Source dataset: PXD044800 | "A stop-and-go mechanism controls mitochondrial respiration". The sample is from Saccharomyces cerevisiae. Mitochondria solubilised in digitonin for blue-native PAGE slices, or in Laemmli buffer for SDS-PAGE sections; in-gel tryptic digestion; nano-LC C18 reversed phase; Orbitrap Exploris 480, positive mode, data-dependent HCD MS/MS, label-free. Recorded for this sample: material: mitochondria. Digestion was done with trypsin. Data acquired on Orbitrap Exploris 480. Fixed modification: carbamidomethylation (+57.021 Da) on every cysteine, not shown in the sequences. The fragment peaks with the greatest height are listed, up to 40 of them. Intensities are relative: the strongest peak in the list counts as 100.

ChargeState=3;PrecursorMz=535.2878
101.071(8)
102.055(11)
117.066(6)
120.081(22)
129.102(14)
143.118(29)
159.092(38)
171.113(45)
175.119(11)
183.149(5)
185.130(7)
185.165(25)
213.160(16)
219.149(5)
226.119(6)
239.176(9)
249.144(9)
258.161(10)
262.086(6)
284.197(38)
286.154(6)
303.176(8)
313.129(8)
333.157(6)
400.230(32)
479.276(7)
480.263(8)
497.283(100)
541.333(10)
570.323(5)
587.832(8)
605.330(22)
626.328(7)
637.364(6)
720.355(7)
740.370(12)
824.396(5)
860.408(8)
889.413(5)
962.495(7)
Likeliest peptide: GSWVIVNKDPIM[Oxidation]TK (probable, 85%)
Modifications: oxidation on M12; Monoisotopic mass: 1602.8440 Da; Precursor error: -1.5 ppm; Matched intensity: 23%; Bonds covered: 5 of 13; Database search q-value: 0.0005; Protein: Respiratory supercomplex factor 2, mitochondrial (RCF2, P53721); Location: 130-143; Precursor neutral mass: 1602.842 Da; Termini: one end was not made by the enzyme
What each peak is:
101.071(8) <?>
102.055(11) <?>
117.066(6) <a2>
120.081(22) <?>
129.102(14) <y1-H2O>
143.118(29) <?>
159.092(38) <imm. W>
171.113(45) <?>
175.119(11) <?>
183.149(5) <?>
185.130(7) <?>
185.165(25) <?>
213.160(16) <?>
219.149(5) <?>
226.119(6) <?>
239.176(9) <?>
249.144(9) <?>
258.161(10) <?>
262.086(6) <?>
284.197(38) <?>
286.154(6) <?>
303.176(8) <y5²⁺>
313.129(8) <b3-H2O>
333.157(6) <?>
400.230(32) <?>
479.276(7) <?>
480.263(8) <?>
497.283(100) <?>
541.333(10) <y5-CH4SO>
570.323(5) <?>
587.832(8) <y10²⁺>
605.330(22) <y5>
626.328(7) <?>
637.364(6) <y11²⁺>
720.355(7) <y6>
740.370(12) <?>
824.396(5) <?>
860.408(8) <?>
889.413(5) <?>
962.495(7) <y8>